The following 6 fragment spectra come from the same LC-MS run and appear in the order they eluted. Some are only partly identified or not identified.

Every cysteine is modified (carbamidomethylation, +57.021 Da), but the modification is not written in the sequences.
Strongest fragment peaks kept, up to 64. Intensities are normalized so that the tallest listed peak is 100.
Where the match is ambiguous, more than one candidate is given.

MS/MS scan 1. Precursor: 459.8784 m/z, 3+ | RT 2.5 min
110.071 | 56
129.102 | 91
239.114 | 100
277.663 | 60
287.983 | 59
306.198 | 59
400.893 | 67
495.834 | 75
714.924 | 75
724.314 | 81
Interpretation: THTGEKPYECR
Assignment confidence: tentative, 60%
Labelled peaks:
mz,ion
239.114,b2
724.314,y5
110.071,immonium H

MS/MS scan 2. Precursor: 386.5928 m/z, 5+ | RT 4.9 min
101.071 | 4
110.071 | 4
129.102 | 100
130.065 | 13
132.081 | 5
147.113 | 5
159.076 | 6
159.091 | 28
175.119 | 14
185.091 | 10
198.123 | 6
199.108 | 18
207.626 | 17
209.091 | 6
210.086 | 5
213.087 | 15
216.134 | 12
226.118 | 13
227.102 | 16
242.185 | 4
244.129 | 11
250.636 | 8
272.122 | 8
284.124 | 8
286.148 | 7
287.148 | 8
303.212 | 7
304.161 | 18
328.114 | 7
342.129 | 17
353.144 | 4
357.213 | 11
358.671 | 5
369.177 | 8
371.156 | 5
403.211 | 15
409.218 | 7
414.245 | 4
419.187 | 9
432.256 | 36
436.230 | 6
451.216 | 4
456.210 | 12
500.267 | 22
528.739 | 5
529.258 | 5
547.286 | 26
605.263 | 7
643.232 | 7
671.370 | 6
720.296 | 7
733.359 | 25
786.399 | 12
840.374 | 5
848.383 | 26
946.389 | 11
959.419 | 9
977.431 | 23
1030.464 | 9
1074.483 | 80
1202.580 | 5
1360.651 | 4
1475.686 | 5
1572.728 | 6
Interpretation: unassigned

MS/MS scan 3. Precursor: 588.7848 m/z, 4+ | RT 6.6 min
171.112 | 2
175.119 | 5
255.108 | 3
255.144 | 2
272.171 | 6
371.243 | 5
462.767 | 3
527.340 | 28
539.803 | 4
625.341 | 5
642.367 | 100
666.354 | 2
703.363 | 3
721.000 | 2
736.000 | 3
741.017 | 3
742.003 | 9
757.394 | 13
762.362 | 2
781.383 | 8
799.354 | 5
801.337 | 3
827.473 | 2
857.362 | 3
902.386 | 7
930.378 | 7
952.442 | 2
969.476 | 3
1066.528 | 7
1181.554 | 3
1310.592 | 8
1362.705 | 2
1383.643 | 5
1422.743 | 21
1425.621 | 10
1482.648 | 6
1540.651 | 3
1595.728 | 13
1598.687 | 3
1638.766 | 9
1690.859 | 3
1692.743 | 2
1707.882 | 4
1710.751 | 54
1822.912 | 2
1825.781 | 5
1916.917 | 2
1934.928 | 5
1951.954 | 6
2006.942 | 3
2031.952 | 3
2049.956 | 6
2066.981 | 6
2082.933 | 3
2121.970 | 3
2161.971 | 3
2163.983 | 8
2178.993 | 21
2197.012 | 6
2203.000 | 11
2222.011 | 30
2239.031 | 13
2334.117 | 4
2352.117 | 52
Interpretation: LGDDEDREPSLRPDDDRVPR
Assignment confidence: confident, 99%
Share of listed intensity explained: 73%
Labelled peaks:
mz,ion
642.367,y5
1710.751,b15
2352.117,parent
2222.011,y19-NH3
527.340,y4
1422.743,y12
757.394,y6
1595.728,b14
2239.031,y19
2163.983,y18-H2O
902.386,a8
930.378,b8
2049.956,y17-NH3
272.171,y2
1951.954,y16
2066.981,y17
175.119,y1
1934.928,y16-NH3
371.243,y3
625.341,y5-NH3
1383.643,b12
1825.781,b16
1707.882,y14
969.476,y8
1690.859,y14-NH3
703.363,y12-NH3²⁺
801.337,b7
666.354,internal PSLRPD
171.112,b2
952.442,y8-NH3
1822.912,y15
1692.743,b15-H2O
255.144,y2-NH3

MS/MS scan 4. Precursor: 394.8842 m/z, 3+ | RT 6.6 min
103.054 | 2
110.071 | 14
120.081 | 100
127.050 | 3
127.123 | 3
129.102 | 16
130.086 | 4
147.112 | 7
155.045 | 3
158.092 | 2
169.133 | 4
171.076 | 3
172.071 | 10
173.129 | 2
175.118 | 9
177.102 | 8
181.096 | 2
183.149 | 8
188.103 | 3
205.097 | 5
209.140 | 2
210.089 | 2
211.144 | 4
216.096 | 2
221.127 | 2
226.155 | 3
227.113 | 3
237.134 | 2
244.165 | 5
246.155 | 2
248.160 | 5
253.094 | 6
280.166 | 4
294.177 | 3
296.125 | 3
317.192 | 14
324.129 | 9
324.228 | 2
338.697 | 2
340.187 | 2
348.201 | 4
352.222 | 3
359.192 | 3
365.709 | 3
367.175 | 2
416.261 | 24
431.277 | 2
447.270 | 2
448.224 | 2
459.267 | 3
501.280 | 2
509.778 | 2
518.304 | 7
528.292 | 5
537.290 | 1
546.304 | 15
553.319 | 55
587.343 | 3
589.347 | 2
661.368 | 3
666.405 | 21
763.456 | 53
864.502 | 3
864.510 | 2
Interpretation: FGNTPLHVAAR
Assignment confidence: confident, 99%
Share of listed intensity explained: 71%
Labelled peaks:
mz,ion
120.081,immonium F
553.319,y5
763.456,y7
416.261,y4
666.405,y6
110.071,immonium H
317.192,y3
172.071,internal GN
175.118,y1
183.149,internal PL-CO
177.102,a2
518.304,internal PLHVA
205.097,b2
348.201,internal PLH
211.144,internal PL
864.502,y8
188.103,internal NT-CO
237.134,internal HV
447.270,internal PLHV
589.347,internal PLHVAA
209.140,internal HV-CO
509.778,y10-NH3²⁺
246.155,y2
216.096,internal NT
158.092,y1-NH3

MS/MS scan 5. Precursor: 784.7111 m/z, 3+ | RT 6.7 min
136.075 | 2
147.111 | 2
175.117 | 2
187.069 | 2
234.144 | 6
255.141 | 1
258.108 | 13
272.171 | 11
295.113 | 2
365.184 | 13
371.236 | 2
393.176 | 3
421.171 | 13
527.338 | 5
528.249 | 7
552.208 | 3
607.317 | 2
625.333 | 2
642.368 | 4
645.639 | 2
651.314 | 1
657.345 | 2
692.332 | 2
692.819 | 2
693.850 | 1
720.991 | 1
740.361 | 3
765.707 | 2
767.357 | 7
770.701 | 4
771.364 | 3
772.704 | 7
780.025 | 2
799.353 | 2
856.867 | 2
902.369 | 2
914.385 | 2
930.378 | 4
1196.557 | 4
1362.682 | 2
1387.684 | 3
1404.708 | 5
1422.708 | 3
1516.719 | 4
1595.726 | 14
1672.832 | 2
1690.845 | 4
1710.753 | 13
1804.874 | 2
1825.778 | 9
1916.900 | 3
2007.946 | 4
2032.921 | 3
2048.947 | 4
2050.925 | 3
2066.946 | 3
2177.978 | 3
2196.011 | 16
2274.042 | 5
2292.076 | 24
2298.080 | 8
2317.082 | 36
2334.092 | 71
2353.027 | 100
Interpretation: LGDDEDREPSLRPDDDRVPR
Assignment confidence: fairly confident, 90%
Share of listed intensity explained: 18%
Labelled peaks:
mz,ion
1595.726,b14
1710.753,b15
272.171,y2
1825.778,b16
527.338,y4
1404.708,y12-H2O
2048.947,y17-H2O
642.368,y5
1690.845,y14-NH3
930.378,b8
2177.978,b19
740.361,y6-NH3
692.332,b12²⁺
1804.874,y15-H2O
175.117,y1
625.333,y5-NH3
371.236,y3
255.141,y2-NH3

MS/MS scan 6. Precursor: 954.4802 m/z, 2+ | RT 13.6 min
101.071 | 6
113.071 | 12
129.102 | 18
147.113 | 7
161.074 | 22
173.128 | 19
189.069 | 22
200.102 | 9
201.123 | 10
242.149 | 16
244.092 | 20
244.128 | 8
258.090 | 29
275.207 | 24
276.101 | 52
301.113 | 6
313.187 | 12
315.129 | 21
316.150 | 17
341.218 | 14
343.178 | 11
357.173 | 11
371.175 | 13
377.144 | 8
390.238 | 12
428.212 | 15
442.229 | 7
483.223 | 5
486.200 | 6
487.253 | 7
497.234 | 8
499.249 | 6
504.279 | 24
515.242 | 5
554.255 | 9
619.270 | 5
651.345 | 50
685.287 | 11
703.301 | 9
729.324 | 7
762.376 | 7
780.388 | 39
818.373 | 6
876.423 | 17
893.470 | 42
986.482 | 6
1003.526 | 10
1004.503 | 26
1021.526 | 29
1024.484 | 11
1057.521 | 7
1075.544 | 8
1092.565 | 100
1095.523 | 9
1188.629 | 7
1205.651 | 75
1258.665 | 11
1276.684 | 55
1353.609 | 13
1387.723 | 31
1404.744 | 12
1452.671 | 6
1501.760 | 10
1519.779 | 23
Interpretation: GMSIDQALAQLEFNDKK
Assignment confidence: confident, 99%
Share of listed intensity explained: 83%
Labelled peaks:
mz,ion
1092.565,y9
1205.651,y10
1276.684,y11
276.101,b3
651.345,y5
893.470,y7
780.388,y6
1387.723,y12-NH3
258.090,b3-H2O
1021.526,y8
1004.503,y8-NH3
275.207,y2
504.279,y4
1519.779,y13
161.074,a2
189.069,b2
315.129,internal DQA
244.092,internal DQ
173.128,internal SI-CO
129.102,y1-H2O
316.150,internal SID
242.149,internal QL
428.212,internal IDQA
371.175,b4-H2O
1404.744,y12
390.238,y3
313.187,internal QAL
201.123,internal SI
1501.760,y13-H2O
1003.526,y8-H2O
703.301,b7
200.102,internal QA
377.144,internal FND
244.128,internal DK
1075.544,y9-NH3
1188.629,y10-NH3
147.113,y1
762.376,y6-H2O
442.229,internal AQLE
487.253,y4-NH3
486.200,b5-H2O
101.071,immonium Q

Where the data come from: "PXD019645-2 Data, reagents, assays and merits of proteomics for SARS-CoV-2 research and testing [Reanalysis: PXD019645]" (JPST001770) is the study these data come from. Protein digestion was performed with trypsin. The spectra were recorded on Orbitrap Fusion Lumos.